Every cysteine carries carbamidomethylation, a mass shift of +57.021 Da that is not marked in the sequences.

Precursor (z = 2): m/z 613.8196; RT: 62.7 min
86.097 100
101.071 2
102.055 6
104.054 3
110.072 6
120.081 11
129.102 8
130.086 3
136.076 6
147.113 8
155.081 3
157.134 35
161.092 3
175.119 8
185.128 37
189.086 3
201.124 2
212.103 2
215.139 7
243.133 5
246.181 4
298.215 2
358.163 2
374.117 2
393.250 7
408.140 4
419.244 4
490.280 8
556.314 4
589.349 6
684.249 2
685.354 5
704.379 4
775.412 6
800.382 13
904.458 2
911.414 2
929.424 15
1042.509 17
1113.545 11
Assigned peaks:
86.097: immonium L/I
185.128: b2
157.134: a2
1042.509: y8
929.424: y7
800.382: y6
120.081: immonium F
1113.545: y9
147.113: y1
129.102: y1-H2O
393.250: y3
215.139: int LE-CO
136.076: immonium Y
102.055: immonium E
243.133: int LE
685.354: y5
246.181: y2
408.140: int DEY
556.314: y4
130.086: y1-NH3
911.414: y7-H2O
298.215: b3
374.117: int EDE
358.163: int LED
Possible sequences:
  IALEDEYFVK 99%
Modified residues: none; Elemental formula: C58H87N11O18; Theoretical neutral mass: 1225.6231 Da; Matched intensity: 83%; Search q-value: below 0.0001; Protein's organism: Myxococcus xanthus; Stretches of unproven order: none

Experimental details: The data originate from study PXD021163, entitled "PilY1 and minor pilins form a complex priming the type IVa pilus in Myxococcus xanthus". Organism: Myxococcus xanthus DK 1622. Sample details: strain: DK1622 derivative. The protease used was trypsin. Instrument for these spectra: Q Exactive.